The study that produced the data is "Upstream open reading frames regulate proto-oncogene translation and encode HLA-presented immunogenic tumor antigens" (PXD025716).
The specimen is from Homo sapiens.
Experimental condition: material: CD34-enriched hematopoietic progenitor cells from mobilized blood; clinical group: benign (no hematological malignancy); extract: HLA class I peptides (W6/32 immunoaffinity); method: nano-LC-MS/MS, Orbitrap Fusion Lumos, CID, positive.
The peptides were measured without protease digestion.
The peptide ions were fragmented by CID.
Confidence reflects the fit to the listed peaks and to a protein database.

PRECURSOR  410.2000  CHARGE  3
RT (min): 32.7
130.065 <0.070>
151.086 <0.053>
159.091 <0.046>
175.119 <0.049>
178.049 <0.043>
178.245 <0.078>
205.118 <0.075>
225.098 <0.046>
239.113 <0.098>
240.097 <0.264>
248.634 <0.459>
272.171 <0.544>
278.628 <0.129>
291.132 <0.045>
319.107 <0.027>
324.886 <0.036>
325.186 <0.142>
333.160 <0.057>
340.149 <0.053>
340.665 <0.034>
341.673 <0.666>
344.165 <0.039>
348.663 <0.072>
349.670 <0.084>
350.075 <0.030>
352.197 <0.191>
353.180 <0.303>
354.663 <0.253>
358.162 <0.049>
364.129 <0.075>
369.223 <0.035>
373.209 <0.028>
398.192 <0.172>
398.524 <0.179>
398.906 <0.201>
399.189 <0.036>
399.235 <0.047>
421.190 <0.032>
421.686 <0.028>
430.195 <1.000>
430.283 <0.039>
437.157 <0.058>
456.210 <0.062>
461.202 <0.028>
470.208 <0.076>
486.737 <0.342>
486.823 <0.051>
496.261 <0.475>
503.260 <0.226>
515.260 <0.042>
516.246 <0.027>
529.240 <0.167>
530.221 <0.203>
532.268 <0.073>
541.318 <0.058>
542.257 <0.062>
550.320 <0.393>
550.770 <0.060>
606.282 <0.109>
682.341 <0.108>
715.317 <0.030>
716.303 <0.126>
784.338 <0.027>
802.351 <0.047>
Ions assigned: 715.317 is y6, 802.351 is y7, 784.338 is y7-H2O, 239.113 is b2-H2O, 240.097 is b2-NH3, 352.197 is b3-H2O, 353.180 is b3-NH3
Best hit: QQIGSYFGSEI
Estimated probability: 0.60
Neutral mass: 1227.578 Da